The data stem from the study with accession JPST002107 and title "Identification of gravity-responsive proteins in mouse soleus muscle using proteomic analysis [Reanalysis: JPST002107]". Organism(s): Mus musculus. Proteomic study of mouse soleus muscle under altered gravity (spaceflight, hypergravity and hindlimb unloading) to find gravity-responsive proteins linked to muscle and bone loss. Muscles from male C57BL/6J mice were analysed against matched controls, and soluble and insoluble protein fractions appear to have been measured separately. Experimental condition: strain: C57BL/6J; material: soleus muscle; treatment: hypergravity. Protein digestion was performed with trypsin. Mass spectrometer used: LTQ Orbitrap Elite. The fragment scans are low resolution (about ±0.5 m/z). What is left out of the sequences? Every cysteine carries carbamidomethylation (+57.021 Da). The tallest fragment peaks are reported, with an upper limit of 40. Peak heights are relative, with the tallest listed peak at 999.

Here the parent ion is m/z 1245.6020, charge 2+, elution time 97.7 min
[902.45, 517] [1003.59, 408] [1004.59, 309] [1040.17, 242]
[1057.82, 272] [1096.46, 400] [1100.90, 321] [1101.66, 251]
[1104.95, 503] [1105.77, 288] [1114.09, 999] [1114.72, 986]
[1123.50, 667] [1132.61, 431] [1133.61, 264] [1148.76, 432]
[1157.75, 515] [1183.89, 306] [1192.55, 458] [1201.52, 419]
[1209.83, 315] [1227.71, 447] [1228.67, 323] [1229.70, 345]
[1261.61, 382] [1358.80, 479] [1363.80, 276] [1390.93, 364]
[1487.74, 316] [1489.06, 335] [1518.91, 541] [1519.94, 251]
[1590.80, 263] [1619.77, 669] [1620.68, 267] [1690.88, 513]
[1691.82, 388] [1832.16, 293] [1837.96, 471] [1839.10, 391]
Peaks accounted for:
- 1229.70: y(11)
- 1358.80: y(12)
- 1487.74: y(13)
- 902.45: b(8)
- 1003.59: b(9)
- 1132.61: b(10)
- 1261.61: b(11)
- 1518.91: b(13)
- 1619.77: b(14)
- 1690.88: b(15)
- 1837.96: b(16)
- 1157.75: b(20)^2
- 1057.82: b(18)^2 or y(19)-NH3^2
- 1004.59: b(9) M+1
- 1133.61: b(10) M+1
- 1519.94: b(13) M+1
- 1620.68: b(14) M+1
- 1691.82: b(15) M+1
- 1839.10: b(16) M+1
Top hit: MDLTAKELTEEKETAFEFLSSA
Chance of being right: 99%
PTMs: none; Mass error: +0.4 ppm; Explained intensity: 47%; Backbone bonds with an ion: 9 of 21; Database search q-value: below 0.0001; Observed mass: 2489.189 Da; Residues the ladder does not order: M1-L8, K12-E13, E17-S20, S21-A22